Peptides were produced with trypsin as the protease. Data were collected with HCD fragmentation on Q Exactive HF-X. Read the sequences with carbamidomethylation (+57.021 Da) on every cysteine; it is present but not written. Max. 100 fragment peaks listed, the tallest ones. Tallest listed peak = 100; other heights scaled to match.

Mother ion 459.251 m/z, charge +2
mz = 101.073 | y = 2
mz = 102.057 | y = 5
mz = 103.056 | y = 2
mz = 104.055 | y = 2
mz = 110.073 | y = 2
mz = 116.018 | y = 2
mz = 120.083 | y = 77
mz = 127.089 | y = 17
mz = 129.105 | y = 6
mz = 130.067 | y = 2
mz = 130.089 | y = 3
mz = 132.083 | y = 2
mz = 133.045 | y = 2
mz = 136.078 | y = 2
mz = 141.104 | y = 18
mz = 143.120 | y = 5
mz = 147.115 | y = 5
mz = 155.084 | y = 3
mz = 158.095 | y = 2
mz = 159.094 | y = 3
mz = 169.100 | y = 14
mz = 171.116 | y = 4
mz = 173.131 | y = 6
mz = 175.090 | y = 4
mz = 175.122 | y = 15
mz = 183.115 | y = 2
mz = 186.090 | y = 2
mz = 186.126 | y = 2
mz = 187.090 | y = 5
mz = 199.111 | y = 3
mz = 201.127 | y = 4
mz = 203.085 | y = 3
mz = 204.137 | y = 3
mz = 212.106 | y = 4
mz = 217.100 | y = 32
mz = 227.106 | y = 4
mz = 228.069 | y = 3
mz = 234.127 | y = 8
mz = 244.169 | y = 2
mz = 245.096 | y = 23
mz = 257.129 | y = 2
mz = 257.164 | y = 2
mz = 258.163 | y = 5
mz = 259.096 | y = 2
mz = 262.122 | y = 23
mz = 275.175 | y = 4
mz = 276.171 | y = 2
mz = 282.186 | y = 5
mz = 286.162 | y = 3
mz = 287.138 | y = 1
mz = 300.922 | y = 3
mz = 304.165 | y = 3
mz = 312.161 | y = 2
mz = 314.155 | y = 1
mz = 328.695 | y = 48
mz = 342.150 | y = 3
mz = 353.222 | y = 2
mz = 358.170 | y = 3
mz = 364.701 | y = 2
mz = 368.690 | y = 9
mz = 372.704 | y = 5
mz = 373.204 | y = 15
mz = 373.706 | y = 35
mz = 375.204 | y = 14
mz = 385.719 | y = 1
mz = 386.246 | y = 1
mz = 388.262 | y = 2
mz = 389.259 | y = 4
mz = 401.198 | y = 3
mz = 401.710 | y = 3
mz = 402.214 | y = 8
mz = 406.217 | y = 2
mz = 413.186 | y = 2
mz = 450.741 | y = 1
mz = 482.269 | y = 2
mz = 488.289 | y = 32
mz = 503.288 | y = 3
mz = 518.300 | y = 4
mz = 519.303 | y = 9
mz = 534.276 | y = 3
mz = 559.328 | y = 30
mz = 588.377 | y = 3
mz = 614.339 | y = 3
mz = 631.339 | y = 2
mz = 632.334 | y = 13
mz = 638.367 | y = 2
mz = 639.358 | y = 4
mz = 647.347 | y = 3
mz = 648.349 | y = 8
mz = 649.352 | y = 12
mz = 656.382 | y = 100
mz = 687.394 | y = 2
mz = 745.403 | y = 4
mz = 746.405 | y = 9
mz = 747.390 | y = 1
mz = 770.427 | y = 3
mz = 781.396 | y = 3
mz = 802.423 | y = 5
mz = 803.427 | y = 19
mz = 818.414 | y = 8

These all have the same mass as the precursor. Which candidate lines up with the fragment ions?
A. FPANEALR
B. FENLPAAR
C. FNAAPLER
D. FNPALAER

D, i.e. FNPALAER. Matching b and y ions: 4 for A, 3 for B, 8 for C and 11 for D.

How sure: secure, 99%
What each peak is: 175.12 (y1), 304.17 (y2), 375.20 (y3), 488.29 (y4), 559.33 (y5), 656.38 (y6), 328.70 (y6++), 770.43 (y7), 385.72 (y7++), 262.12 (b2), 614.34 (b6), 158.10 (y1-NH3), 287.14 (y2-NH3), 638.37 (y6-H2O), 639.36 (y6-NH3), 245.10 (b2-NH3), 342.15 (b3-NH3), 413.19 (b4-NH3), 234.13 (a2), 450.74 (prec-NH3++), 141.10 (internal PA-CO), 169.10 (internal PA), 212.11 (internal NP), 282.19 (internal PAL), 353.22 (internal PALA), 482.27 (internal PALAE), 102.06 (immonium E), 120.08 (immonium F)
Likely co-fragmented peptide: VWEDIQK (2+, m/z 459.25): 147.12 (y1), 275.18 (y2), 388.26 (y3), 503.29 (y4), 632.33 (y5), 818.41 (y6)